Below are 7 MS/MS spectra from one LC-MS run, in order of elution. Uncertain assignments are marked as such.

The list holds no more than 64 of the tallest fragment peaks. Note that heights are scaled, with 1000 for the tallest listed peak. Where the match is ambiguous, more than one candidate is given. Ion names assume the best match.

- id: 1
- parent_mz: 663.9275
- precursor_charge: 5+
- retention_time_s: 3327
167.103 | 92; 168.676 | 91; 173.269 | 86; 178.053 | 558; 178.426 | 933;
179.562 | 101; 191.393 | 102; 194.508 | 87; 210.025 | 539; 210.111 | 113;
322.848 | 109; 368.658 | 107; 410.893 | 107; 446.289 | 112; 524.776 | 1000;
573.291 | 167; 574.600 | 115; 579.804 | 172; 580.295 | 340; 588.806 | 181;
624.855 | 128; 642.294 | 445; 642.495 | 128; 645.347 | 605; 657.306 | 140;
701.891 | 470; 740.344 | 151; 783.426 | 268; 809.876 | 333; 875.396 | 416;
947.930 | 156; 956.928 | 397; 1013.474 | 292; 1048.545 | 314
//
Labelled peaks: [(1048.55, "y9"), (524.78, "y9²⁺"), (588.81, "y10²⁺"), (645.35, "y11²⁺"), (701.89, "y12²⁺"), (783.43, "y13²⁺"), (809.88, "b14²⁺"), (875.40, "b15²⁺"), (956.93, "b16²⁺"), (1013.47, "b17²⁺"), (579.80, "y10-H2O²⁺"), (580.30, "y10-NH3²⁺"), (947.93, "b16-H2O²⁺")]
Putative IDs:
1. EC[+57.0215]EEIIRKGGETSEMYLIQPDSSVKPYR picked at isotope +1 (toss-up)

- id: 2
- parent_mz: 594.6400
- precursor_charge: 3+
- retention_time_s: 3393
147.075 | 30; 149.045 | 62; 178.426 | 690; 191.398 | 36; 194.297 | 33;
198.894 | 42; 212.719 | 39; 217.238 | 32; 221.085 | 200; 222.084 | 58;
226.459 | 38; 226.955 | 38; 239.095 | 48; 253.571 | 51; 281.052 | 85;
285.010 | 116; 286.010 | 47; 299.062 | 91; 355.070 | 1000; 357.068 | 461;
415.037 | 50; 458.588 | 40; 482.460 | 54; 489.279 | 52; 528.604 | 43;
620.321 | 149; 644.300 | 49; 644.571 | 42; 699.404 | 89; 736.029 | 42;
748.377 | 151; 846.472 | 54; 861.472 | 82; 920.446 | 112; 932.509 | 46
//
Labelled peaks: [(489.28, "y4"), (620.32, "y5"), (748.38, "y6"), (861.47, "y7"), (644.30, "b6"), (920.45, "b8")]
Putative IDs:
1. DNAKNTLYLQMNSLR picked at isotope +1 (likely)
2. ENAKNSLYLQMNSLR picked at isotope +1 (long shot)
Different peptides fit this precursor.

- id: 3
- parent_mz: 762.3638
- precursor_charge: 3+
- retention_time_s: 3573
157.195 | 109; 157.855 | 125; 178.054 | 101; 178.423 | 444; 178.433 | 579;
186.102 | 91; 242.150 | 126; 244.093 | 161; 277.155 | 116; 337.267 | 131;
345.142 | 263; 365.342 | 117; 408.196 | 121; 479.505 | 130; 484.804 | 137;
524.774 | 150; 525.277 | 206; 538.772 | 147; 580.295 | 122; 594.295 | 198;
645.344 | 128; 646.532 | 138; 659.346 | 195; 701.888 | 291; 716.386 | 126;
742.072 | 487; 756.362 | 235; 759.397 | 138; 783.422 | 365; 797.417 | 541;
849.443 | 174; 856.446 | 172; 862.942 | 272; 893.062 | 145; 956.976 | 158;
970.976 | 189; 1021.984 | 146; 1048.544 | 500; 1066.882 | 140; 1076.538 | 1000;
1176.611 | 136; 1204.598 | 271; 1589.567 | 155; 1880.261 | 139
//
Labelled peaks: [(1076.54, "y9"), (538.77, "y9²⁺"), (1204.60, "y10"), (659.35, "y11²⁺"), (797.42, "y13²⁺"), (862.94, "y14²⁺"), (970.98, "y16²⁺"), (244.09, "b3"), (345.14, "b4"), (594.30, "y10-NH3²⁺"), (756.36, "prec-H2O³⁺"), (408.20, "internal-MYL")]
Putative IDs:
1. GGETSEMYLIQPDSS[+27.9949]VKPYR (long shot)
2. GGETSEMYLIQPDS[+27.9949]SVKPYR (long shot)
The site of the modification is ambiguous.

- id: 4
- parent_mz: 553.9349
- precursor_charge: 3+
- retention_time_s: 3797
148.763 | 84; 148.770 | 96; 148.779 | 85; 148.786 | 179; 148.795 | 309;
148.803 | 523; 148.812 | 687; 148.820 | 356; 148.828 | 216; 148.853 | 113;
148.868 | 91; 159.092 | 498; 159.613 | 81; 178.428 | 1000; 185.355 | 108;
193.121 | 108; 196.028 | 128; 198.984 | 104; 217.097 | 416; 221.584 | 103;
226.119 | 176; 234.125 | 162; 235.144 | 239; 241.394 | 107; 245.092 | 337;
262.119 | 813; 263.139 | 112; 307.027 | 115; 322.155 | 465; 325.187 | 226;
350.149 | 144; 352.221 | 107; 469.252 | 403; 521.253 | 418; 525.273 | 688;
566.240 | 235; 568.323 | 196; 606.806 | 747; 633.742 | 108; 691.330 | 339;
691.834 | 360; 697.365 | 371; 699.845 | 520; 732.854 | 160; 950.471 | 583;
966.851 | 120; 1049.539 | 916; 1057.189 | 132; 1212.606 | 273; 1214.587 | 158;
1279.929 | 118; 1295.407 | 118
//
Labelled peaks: [(469.25, "y4"), (568.32, "y5"), (697.37, "y6"), (950.47, "y9"), (1049.54, "y10"), (525.27, "y10²⁺"), (1212.61, "y11"), (606.81, "y11²⁺"), (699.85, "y12²⁺"), (262.12, "b2"), (691.33, "y12-NH3²⁺"), (245.09, "b2-NH3"), (234.13, "a2"), (235.14, "internal-YV-CO"), (263.14, "internal-YV"), (322.16, "internal-WY-CO"), (350.15, "internal-WY"), (159.09, "imm(W)"), (691.83, "y12-NH3²⁺ iso1")]
Putative IDs:
1. FNWYVD[-18.0106]GVEVHNAK (very likely)

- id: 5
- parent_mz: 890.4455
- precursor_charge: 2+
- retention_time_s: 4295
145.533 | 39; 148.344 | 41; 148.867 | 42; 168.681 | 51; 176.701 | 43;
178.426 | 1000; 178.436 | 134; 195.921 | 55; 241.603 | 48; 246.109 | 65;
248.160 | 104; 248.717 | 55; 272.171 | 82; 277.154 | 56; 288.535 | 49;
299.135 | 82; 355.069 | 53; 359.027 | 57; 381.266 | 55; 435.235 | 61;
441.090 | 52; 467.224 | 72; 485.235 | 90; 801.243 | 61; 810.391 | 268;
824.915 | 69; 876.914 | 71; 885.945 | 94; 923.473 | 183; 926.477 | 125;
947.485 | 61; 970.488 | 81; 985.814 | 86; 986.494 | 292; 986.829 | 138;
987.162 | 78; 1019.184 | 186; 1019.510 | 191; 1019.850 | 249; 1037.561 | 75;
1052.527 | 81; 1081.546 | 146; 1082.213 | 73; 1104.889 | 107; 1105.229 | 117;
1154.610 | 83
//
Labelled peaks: [(272.17, "y2"), (435.24, "y3"), (810.39, "y6"), (923.47, "y7"), (246.11, "b3"), (485.24, "b6"), (299.14, "b4-H2O"), (467.22, "b6-H2O")]
Putative IDs:
1. SGTAS[-18.0106]VVC[+57.0215]LLNNFYPR (long shot)

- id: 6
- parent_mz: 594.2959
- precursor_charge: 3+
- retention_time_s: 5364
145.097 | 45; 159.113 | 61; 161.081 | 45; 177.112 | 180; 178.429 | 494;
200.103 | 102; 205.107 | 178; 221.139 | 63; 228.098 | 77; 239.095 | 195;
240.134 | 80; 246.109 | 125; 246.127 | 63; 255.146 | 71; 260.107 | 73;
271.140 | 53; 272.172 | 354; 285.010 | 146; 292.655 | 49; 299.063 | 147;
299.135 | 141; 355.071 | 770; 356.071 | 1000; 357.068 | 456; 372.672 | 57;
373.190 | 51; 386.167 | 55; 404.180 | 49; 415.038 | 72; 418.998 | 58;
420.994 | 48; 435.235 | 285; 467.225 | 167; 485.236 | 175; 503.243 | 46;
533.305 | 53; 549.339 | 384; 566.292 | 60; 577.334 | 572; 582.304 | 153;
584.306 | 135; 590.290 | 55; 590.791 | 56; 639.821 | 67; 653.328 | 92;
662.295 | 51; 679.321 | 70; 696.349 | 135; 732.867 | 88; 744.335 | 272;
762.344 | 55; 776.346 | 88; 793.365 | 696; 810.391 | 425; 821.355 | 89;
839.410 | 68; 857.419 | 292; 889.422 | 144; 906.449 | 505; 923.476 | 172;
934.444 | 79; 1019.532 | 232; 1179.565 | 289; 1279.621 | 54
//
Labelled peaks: -
Putative IDs: unassigned

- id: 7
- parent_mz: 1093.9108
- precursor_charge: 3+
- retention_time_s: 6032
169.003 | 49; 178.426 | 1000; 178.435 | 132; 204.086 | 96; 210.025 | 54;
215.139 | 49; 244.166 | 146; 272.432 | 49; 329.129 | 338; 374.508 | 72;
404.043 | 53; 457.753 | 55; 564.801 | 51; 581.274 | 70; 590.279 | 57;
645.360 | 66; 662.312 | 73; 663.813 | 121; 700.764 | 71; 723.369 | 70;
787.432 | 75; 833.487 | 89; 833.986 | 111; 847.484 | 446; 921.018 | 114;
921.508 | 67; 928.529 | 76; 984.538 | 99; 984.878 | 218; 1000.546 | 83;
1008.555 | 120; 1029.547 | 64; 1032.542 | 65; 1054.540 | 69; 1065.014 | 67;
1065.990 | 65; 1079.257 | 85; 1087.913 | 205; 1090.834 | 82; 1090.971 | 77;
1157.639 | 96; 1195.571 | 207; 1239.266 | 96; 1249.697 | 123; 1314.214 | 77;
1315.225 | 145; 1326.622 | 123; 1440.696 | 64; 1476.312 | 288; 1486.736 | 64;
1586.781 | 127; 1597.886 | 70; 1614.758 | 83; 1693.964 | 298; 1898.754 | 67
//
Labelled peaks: [(244.17, "y2"), (1693.96, "y15"), (847.48, "y15²⁺"), (921.02, "y16²⁺"), (1249.70, "y23²⁺"), (1314.21, "y24²⁺"), (1476.31, "y27²⁺"), (984.54, "y27³⁺"), (329.13, "b3"), (1326.62, "b13"), (1586.78, "b15"), (1087.91, "prec-H2O³⁺"), (984.88, "y27³⁺ iso1")]
Putative IDs:
1. C[+57.0215]PAPNLEGGPSVFIFPPNIKDVLMIS[+27.9949]LTPK (long shot)
2. C[+57.0215]PAPNLEGGPSVFIFPPNIKDVLMISLT[+27.9949]PK (long shot)
The site of the modification is ambiguous.

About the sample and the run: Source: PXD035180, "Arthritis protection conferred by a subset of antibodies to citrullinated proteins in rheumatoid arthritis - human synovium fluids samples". The sample was prepared from Homo sapiens. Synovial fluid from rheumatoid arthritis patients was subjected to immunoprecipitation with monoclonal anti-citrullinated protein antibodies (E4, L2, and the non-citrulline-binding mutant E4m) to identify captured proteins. Immunoprecipitated proteins in 2 M urea, reduced with DTT, alkylated with iodoacetamide, digested with LysC then trypsin, C18 desalted. Label-free nanoLC 80 min gradient on Orbitrap Fusion Lumos. Sample details: material: synovial fluid, immunoprecipitated; clinical group: rheumatoid arthritis. Enzyme used for proteolysis: trypsin. Spectra from Orbitrap Fusion Lumos, fragmentation method HCD.